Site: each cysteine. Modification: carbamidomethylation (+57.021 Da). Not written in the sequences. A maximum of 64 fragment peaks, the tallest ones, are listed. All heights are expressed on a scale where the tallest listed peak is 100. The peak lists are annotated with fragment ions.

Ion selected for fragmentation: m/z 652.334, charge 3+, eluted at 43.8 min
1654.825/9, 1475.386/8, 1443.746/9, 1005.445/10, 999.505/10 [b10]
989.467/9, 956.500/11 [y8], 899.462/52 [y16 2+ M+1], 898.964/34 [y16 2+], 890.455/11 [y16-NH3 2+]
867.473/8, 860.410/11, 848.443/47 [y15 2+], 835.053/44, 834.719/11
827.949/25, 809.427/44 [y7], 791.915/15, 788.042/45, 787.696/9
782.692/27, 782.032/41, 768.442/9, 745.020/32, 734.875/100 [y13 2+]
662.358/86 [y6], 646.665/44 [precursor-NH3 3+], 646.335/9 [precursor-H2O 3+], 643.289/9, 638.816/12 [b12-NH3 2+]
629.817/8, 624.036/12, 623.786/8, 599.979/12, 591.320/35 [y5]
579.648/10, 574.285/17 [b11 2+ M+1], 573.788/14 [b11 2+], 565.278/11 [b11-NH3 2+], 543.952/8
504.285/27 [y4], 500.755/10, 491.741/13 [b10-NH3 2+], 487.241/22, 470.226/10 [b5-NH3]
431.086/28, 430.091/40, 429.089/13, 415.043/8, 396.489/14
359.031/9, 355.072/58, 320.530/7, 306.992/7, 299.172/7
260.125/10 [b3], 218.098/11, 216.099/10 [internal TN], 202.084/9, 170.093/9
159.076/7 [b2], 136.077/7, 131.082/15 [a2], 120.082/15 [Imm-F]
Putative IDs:
#1 SATNLGRQGNFFASPM[Oxidation]LK (0.90)
Modifications: oxidation on M16
Calculated monoisotopic mass: 1953.9731 Da
From protein: Rac GTPase-activating protein 1 (RACGAP1, Q9H0H5)
Residues whose order the peaks leave open: S1-A2, N4-L5, G6-N10, P15-K18

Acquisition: Biological source: Homo sapiens. Digestion protease: trypsin. For these spectra the fragmentation method was HCD.